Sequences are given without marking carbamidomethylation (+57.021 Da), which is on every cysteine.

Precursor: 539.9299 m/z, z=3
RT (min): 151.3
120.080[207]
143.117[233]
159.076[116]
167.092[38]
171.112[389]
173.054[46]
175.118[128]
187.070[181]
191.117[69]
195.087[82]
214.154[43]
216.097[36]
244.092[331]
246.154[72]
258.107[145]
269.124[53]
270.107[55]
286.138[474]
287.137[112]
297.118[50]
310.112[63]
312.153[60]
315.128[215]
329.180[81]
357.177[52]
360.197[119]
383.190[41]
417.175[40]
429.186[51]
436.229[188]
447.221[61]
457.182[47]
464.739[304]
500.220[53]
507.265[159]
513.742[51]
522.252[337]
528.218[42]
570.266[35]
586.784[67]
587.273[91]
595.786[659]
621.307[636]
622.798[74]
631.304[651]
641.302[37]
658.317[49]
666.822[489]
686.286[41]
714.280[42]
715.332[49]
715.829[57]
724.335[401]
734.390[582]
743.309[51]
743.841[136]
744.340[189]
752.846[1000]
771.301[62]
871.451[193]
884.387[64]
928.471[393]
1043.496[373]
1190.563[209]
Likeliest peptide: LGDAAFDGHLNFNAR - 99%
Modified residues: none
Calculated mass: 1616.7696 Da
Backbone bonds with an ion: 14 of 14
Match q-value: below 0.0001
Order taken from the database: none
Fragment ions: 120.080: immonium F; 143.117: a2; 159.076: internal DA-CO; 167.092: internal GH-CO; 171.112: b2; 173.054: internal GD; 175.118: y1; 187.070: internal DA; 195.087: internal GH; 244.092: internal GDA; 246.154: y2; 258.107: internal DAA; 286.138: b3; 310.112: internal DGH; 315.128: internal GDAA; 329.180: a4; 357.177: b4; 360.197: y3; 436.229: y7²⁺; 457.182: internal FDGH; 464.739: y8²⁺; 507.265: y4; 513.742: y9-NH3²⁺; 522.252: y9²⁺; 586.784: y10-H2O²⁺; 587.273: y10-NH3²⁺; 595.786: y10²⁺; 621.307: y5; 631.304: y11²⁺; 666.822: y12²⁺; 715.332: y13-H2O²⁺; 715.829: y13-NH3²⁺; 724.335: y13²⁺; 734.390: y6; 743.841: y14-H2O²⁺; 744.340: y14-NH3²⁺; 752.846: y14²⁺; 871.451: y7; 884.387: b9; 928.471: y8; 1043.496: y9; 1190.563: y10

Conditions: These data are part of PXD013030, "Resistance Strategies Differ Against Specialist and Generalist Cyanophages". Sample details: organism: Synechococcus; treatment: cyanophage infection. The protein sample was treated with trypsin for digestion. The instrument was Q Exactive, and the fragmentation method was HCD.